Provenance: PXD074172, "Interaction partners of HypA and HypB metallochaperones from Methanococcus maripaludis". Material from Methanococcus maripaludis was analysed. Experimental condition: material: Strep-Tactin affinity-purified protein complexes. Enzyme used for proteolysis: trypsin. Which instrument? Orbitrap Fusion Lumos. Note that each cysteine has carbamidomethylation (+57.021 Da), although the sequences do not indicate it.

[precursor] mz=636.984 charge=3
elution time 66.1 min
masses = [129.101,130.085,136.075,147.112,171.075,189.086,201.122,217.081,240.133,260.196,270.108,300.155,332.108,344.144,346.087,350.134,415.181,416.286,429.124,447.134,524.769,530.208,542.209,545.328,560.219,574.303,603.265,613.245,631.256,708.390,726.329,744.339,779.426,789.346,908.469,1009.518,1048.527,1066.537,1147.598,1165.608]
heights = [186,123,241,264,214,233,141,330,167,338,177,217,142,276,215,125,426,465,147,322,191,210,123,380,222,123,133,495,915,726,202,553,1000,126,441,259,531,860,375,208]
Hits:
- TDDDLAIVGTEAYEGVIK | 0.99
Mods: none | Molecular formula: C83H133N19O32 | Calculated mass: 1907.9364 Da | Share of listed intensity explained: 91% | Backbone bonds with an ion: 15 of 17 | Protein: S-layer protein (slp, Q6M088) | Taxon: Methanococcus maripaludis | Stretches of unproven order: T1-D2, G15-V16
Identified fragments: y1 147.112, y2 260.196, y4 416.286, y5 545.328, y6 708.390, y7 779.426, y8 908.469, y9 1009.518, y10 1066.537, y11 1165.608, b2 217.081, b3 332.108, b4 447.134, b5 560.219, b6 631.256, b7 744.339, y1-H2O 129.101, y1-NH3 130.085, y10-H2O 1048.527, y10-H2O++ 524.769, y11-H2O 1147.598, y11-H2O++ 574.303, b4-H2O 429.124, b5-H2O 542.209, b6-H2O 613.245, b7-H2O 726.329, a2 189.086, int(DLA) 300.155, int(DDL) 344.144, int(DDD) 346.087, int(YEG) 350.134, int(DDLA) 415.181, Y immonium 136.075